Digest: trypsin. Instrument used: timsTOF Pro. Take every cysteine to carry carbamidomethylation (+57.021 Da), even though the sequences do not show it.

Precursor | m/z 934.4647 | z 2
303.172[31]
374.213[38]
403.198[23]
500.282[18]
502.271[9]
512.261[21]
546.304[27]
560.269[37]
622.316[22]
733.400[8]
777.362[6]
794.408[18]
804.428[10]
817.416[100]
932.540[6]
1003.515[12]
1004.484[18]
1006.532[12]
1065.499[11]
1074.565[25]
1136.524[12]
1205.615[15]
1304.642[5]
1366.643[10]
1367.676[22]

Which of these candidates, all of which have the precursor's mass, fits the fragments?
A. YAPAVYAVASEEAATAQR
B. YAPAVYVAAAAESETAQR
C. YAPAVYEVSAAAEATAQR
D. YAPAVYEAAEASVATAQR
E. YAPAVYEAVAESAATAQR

Which one? D, YAPAVYEAAEASVATAQR. Ion matches (b and y): 7 for A, 6 for B, 8 for C, 11 for D and 9 for E.

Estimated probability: 99%
Peak identities:
- 303.172: y2
- 374.213: y3
- 546.304: y5
- 1003.515: y10
- 1074.565: y11
- 1366.643: y13
- 817.416: y16++
- 403.198: b4
- 502.271: b5
- 1065.499: b10
- 1136.524: b11
- 560.269: int(PAVYE)